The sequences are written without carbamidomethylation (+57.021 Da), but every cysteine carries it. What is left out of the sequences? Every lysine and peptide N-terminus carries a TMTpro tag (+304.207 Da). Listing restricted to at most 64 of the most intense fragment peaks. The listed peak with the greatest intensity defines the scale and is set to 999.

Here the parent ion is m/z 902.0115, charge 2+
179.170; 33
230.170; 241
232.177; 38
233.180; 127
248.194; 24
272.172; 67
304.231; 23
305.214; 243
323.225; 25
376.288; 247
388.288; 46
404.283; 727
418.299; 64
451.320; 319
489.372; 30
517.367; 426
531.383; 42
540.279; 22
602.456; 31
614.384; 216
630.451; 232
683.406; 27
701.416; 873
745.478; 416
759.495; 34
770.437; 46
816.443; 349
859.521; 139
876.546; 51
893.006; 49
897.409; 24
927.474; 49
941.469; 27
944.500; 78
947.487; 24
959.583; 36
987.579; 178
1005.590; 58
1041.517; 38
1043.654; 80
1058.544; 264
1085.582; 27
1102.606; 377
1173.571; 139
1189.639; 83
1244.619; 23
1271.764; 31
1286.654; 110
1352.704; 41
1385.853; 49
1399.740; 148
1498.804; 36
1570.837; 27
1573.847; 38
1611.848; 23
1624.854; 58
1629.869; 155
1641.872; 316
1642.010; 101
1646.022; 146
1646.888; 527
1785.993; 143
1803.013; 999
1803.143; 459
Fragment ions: 451.320 -> y1, 614.384 -> y2, 701.416 -> y3, 816.443 -> y4, 944.500 -> y5, 1058.544 -> y6, 1173.571 -> y7, 1286.654 -> y8, 1399.740 -> y9, 404.283 -> b1, 517.367 -> b2, 630.451 -> b3, 745.478 -> b4, 859.521 -> b5, 987.579 -> b6, 1102.606 -> b7, 1189.639 -> b8, 1352.704 -> b9, 683.406 -> y3-18, 927.474 -> y5-17, 1041.517 -> y6-17, 1085.582 -> b7-17, 376.288 -> a1, 489.372 -> a2, 602.456 -> a3, 959.583 -> a6, 893.006 -> p-18^2, 1803.013 -> p, 305.214 -> tag ion
Proposed peptide: VLLDNQN[Deamidated]SYK [very high, 99%]
Mods: deamidation on N7
Monoisotopic mass: 1802.0071 Da
Bond coverage: 9 of 9
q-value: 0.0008
Taxon: Python bivittatus

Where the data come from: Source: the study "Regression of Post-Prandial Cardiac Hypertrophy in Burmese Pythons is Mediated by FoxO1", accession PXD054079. Origin (species): Python bivittatus. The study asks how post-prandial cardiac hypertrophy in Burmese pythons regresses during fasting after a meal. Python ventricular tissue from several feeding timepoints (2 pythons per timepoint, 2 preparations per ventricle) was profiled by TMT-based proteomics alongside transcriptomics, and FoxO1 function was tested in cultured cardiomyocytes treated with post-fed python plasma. The sample: material: heart ventricle tissue; mixed: pooled feeding timepoints (TMT multiplex). Proteolysis was carried out with trypsin. These spectra were measured on Q Exactive HF-X. Where isotope peaks gave a fragment's charge, it was converted to its singly charged m/z.